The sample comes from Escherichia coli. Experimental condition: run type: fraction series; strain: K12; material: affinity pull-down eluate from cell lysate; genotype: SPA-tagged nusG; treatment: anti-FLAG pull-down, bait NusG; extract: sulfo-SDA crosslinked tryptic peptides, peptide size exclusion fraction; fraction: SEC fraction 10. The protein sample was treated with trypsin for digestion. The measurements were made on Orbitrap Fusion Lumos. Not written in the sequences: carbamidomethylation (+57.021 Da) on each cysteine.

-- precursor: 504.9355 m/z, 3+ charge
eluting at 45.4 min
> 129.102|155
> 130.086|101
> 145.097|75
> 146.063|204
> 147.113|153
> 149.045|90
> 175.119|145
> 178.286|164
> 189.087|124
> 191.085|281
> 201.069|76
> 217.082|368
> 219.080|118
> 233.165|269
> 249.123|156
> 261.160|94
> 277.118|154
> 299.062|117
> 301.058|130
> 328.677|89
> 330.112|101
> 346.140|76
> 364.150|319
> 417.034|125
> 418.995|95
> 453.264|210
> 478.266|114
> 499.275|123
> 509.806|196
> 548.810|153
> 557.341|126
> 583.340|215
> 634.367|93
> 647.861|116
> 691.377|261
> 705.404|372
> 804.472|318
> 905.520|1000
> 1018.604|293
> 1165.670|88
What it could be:
1. MSEFITVARPYAK (confidence 0.99)
PTMs: none
Calculated mass: 1511.7806 Da
Explained intensity: 78%
Backbone bonds with an ion: 10 of 12
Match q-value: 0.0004
Protein match: ATP synthase subunit delta (atpH, P0ABA5)
Species: Escherichia coli
Measured neutral mass: 1511.785 Da
Stretches of unproven order: P10-A12
Fragment annotation: 905.52 = y8 | 705.40 = y6 | 217.08 = internal SE | 364.15 = internal SEF | 804.47 = y7 | 1018.60 = y9 | 191.09 = a2 | 233.17 = internal FI-CO | 691.38 = y12++ | 583.34 = y10++ | 453.26 = y8++ | 509.81 = y9++ | 249.12 = internal EF-CO | 129.10 = y1-H2O | 277.12 = internal EF | 147.11 = y1 | 189.09 = internal SE-CO | 219.08 = b2 | 647.86 = y11++ | 478.27 = y4 | 130.09 = y1-NH3 | 330.11 = b3-H2O | 261.16 = internal FI | 634.37 = y5 | 1165.67 = y10 | 201.07 = b2-H2O | 346.14 = internal SEF-H2O